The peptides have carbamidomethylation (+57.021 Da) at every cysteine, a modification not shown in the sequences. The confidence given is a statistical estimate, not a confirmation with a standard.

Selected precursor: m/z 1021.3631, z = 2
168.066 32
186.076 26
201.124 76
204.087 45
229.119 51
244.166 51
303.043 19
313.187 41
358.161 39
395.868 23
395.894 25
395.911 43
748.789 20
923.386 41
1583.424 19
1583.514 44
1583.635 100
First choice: DLESCS[+79.9663]DDDNQGSKS[+79.9663]PK (35%); or DLESCSDDDNQGS[+79.9663]KS[+79.9663]PK (35%); or DLES[+79.9663]CSDDDNQGSKS[+79.9663]PK (20%)
Positional isomers that this scan does not fully resolve.
Source protein: G patch domain-containing protein 4 (GPATCH4, Q5T3I0)
Species: Homo sapiens
Labelled peaks, taking the likeliest candidate: 244.166 is y2, 229.119 is b2, 358.161 is b3, 313.187 is y3-98, 201.124 is a2

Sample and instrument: The sample under study is from Homo sapiens. Experimental condition: strain: U2OS; material: cells; genotype: stable HA-RelA expression; treatment: vehicle (DMSO); dose: 0.1% DMSO; time: 120 min; medium: DMEM with 10% FBS; extract: anti-HA RelA immunoprecipitation, TiO2 phosphopeptide enrichment. Proteolysis: trypsin. Fragmentation was carried out by HCD, with Q Exactive HF as the instrument.